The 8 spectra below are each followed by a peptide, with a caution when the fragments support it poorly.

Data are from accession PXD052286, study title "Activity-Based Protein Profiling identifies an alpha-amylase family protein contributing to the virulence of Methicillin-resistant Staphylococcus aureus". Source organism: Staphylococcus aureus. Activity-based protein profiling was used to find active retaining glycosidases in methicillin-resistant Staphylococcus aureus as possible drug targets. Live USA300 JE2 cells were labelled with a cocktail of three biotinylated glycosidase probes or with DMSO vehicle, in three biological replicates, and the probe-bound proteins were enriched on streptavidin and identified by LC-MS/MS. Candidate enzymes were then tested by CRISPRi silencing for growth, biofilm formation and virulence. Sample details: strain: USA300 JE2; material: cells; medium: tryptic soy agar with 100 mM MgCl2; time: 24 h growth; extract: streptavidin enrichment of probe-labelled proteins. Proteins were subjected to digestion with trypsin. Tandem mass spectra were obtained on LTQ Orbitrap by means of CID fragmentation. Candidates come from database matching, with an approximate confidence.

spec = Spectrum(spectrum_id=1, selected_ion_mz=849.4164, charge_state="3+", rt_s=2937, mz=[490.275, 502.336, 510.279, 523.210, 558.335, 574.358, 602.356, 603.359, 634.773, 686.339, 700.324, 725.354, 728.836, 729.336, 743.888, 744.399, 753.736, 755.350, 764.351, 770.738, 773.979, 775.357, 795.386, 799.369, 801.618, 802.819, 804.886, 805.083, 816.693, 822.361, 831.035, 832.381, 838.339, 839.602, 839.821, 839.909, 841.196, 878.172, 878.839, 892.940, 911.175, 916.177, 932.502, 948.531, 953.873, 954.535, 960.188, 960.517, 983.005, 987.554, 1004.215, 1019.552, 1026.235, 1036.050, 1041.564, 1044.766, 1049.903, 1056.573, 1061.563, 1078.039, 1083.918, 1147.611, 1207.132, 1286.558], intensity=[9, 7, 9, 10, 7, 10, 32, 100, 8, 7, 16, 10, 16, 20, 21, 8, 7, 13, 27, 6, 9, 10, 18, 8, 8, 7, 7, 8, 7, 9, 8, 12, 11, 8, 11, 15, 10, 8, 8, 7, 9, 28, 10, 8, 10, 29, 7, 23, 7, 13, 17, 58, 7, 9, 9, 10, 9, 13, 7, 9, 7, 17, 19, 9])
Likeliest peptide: TQYSFSDDQTLLGAPSGFEITIR (possible)
Peak assignments:
502.336 y4
1019.552 y9
510.279 y9++
1147.611 y11
1286.558 b11

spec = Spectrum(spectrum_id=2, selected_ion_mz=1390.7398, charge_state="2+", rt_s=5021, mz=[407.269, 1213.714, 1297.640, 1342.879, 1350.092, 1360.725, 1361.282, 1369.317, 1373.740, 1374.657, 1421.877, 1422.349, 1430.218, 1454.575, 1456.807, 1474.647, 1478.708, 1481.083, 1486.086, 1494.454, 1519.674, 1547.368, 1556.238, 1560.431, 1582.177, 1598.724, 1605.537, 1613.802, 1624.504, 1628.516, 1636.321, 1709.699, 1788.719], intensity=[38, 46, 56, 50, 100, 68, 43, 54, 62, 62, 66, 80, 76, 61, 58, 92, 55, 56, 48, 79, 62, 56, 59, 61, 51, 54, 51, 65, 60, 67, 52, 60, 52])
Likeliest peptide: unassigned

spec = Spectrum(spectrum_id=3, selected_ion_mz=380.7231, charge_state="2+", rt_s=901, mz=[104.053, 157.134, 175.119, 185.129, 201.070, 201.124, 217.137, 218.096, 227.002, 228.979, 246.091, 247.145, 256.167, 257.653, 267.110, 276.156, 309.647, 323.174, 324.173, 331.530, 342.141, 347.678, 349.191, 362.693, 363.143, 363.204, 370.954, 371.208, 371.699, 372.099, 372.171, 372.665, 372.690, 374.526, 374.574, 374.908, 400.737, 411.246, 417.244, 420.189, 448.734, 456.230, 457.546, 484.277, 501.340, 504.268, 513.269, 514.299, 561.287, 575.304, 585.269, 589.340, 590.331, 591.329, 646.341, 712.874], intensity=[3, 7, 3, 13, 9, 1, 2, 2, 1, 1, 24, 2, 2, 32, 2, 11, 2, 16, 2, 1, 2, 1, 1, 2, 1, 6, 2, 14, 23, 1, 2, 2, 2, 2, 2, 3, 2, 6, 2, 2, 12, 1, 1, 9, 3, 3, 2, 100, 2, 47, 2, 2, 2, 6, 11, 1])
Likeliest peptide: not identified

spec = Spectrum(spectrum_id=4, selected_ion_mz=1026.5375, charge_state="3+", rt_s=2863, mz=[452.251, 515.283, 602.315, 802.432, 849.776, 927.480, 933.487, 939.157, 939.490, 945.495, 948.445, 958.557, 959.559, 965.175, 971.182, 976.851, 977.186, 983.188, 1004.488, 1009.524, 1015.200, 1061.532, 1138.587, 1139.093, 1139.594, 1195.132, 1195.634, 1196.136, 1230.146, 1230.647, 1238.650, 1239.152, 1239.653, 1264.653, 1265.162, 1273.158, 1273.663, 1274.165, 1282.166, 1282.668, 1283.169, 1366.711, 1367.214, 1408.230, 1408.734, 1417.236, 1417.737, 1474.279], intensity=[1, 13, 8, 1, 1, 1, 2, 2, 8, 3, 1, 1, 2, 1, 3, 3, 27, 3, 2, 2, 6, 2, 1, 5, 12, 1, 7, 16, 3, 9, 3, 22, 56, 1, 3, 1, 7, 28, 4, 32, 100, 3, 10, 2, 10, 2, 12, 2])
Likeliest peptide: unknown

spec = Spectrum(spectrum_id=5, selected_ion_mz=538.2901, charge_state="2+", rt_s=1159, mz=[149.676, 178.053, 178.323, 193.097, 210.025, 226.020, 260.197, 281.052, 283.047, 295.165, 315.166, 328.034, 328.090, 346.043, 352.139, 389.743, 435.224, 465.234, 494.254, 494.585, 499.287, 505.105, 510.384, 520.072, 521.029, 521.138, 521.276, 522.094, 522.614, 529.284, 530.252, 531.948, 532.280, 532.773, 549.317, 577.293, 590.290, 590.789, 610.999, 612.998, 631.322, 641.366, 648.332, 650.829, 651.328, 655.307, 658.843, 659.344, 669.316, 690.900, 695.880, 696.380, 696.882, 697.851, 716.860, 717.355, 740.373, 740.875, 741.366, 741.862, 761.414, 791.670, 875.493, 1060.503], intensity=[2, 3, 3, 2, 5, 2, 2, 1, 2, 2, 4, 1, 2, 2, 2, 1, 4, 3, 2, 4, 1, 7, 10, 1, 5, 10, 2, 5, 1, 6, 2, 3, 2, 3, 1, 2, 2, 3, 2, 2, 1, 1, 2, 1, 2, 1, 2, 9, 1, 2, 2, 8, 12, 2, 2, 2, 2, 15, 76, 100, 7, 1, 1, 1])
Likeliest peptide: not identified

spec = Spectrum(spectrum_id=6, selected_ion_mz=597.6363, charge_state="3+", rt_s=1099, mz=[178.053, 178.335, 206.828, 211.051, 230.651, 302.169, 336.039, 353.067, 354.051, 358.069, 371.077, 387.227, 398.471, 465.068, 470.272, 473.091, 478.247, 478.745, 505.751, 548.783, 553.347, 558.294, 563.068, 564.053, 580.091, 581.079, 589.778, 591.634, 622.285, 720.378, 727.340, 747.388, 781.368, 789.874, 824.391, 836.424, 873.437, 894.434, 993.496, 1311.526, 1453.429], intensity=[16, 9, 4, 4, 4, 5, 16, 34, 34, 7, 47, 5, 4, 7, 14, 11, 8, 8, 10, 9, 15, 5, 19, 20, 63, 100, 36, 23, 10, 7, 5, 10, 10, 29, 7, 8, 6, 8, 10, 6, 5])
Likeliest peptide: LVANDKNEATLEMTNK (possible)
Peak assignments:
622.285 y5
836.424 y7
789.874 y14++
478.247 b9++
781.368 y14-NH3++
591.634 p-H2O+++
478.745 b9++ M+1

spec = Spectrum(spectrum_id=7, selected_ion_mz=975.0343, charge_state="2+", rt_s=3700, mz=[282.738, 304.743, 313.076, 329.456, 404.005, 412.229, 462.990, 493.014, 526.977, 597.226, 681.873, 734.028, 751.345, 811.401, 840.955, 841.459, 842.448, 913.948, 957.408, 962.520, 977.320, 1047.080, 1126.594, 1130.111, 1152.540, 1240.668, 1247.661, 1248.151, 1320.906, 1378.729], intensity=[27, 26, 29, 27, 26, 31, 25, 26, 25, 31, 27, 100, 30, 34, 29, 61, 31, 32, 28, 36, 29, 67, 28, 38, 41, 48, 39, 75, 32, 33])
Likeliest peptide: no confident match

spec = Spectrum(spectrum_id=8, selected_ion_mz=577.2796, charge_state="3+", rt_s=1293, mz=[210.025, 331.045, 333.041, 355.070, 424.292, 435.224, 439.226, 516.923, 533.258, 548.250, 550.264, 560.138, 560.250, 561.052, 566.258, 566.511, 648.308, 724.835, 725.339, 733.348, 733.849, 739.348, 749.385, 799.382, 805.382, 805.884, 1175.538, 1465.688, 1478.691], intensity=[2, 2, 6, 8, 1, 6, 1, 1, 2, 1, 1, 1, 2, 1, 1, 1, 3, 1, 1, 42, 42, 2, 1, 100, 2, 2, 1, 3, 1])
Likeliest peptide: none found